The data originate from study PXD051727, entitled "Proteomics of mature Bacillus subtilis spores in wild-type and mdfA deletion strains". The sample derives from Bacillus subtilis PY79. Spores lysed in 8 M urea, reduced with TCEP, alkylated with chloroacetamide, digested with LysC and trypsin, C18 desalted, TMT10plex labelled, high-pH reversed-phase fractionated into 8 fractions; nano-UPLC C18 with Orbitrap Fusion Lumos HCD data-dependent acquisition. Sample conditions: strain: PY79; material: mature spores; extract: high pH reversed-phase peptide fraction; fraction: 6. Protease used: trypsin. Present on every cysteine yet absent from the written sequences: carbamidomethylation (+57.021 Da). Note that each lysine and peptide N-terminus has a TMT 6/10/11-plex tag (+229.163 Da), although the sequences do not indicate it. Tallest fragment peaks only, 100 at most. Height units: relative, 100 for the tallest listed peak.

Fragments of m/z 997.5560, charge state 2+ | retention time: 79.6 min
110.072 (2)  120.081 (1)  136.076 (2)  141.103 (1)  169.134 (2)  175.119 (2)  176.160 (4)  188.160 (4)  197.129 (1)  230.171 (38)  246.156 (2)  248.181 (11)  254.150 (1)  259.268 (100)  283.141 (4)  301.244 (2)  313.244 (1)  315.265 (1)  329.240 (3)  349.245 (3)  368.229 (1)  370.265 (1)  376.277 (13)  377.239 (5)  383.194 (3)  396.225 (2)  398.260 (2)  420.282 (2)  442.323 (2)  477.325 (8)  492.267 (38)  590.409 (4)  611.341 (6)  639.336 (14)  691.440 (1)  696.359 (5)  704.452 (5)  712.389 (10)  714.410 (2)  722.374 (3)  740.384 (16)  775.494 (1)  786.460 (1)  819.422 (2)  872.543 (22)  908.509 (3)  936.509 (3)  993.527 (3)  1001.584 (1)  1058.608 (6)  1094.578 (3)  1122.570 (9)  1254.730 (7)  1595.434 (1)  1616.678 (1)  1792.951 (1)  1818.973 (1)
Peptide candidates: {"FDFTPVGEPANLTK": "confident, 99%"}
Mods: only the fixed ones; Formula: C87[13C]8H146N18[15N]2O26; Precursor mass error: +2.4 ppm; Intensity explained: 60%; Cleavages seen: 12 of 13; From protein: Ribonuclease J1 (rnjA, Q45493); Residues: 167-180; Neutral mass: 1993.097 Da
Ion assignments: F immonium at 120.081, internal PV-CO at 169.134, internal PV at 197.129, tag ion at 230.171, internal PVG at 254.150, internal PAN at 283.141, a1 at 349.245, y1 at 376.277, b1 at 377.239, internal PVGE at 383.194, internal PANL at 396.225, y2 at 477.325, b2 at 492.267, y3 at 590.409, a3 at 611.341, b3 at 639.336, y4 at 704.452, a4 at 712.389, b4-H2O at 722.374, b4 at 740.384, y5 at 775.494, b5-H2O at 819.422, y6 at 872.543, a6 at 908.509, b6 at 936.509, b7 at 993.527, y7 at 1001.584, y8 at 1058.608, a8 at 1094.578, b8 at 1122.570, y10 at 1254.730